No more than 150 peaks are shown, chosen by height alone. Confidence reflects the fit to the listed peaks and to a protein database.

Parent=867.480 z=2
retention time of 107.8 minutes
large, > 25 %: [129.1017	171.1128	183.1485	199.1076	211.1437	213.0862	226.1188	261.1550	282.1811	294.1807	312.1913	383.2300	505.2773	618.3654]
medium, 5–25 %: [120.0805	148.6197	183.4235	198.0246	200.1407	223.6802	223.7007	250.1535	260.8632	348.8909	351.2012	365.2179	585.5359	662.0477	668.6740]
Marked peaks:
  261.1550 y2 +NK
  505.2773 y4 +ML
  618.3654 y5 +L
  199.1076 b2 +TP
  312.1913 b3 +L
  383.2300 b4 +A
  129.1017 y1-H2O
  294.1807 b3-H2O
  365.2179 b4-H2O
  171.1128 a2
  282.1811 int PLA
  120.0805 Imm-F
Potential peptides:
- TPLASVLGFTELMLNK (confidence 0.60)
- TPLASVLGFTEIMLNK (confidence 0.30)
The sequence fits with Ile and with Leu.

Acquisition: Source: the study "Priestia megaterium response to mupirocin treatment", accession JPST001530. This sample is of Priestia megaterium NBRC 15308 = ATCC 14581 origin. The study examines the expression of two isoleucyl-tRNA synthetase genes (ileS1, constitutive; ileS2, stress-induced and conferring mupirocin resistance) in Priestia megaterium. Cells were grown under control conditions and with mupirocin, and their proteomes were analysed. Cleaved with trypsin. Spectra from Q Exactive.